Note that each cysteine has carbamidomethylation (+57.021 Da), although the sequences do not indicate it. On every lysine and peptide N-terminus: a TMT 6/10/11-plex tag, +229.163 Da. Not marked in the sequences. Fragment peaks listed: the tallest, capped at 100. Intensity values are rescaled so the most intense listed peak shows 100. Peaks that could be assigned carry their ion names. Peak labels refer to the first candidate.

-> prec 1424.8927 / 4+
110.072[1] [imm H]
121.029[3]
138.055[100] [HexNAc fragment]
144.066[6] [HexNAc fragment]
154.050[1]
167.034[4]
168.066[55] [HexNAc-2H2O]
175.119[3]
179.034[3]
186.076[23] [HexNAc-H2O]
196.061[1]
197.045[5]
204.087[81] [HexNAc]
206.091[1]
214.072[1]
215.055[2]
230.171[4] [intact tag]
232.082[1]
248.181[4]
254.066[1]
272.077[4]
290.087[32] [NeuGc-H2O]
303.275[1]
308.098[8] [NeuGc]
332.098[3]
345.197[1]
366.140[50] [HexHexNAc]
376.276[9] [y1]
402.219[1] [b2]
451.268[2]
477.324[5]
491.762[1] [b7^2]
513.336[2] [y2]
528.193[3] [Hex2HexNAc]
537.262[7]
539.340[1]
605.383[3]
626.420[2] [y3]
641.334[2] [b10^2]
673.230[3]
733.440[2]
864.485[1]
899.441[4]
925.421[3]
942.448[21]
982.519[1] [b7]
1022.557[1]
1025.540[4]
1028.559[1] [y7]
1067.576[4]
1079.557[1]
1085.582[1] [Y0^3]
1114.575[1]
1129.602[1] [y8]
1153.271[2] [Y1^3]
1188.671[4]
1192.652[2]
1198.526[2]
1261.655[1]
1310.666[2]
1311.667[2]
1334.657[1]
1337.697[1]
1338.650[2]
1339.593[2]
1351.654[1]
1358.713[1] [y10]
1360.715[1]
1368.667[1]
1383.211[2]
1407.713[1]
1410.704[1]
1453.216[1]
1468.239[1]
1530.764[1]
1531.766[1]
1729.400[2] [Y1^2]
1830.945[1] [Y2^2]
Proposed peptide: GDTHTQILEGLQFN(+2439.84)LTQTSEADIHK at M+2 (90%)
Mods: an N-glycan of composition HexNAc5Hex5NeuGc2 on N14
Calculated mass: 5693.5401 Da
Cleavages seen: 9 of 24
Measured neutral mass: 5695.542 Da (M+2 peak)
Residues the ladder does not order: G1-D2, T3-I7, L8-G10, L11-L15, T16-Q17, S19-D22

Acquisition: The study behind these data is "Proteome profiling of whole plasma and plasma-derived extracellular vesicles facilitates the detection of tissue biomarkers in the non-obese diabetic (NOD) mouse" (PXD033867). The material is from Mus musculus. Sample details: strain: NOD; fraction: HiRIEF fraction 02. Proteolysis: trypsin. Note that the data were acquired on Q Exactive HF with HCD fragmentation.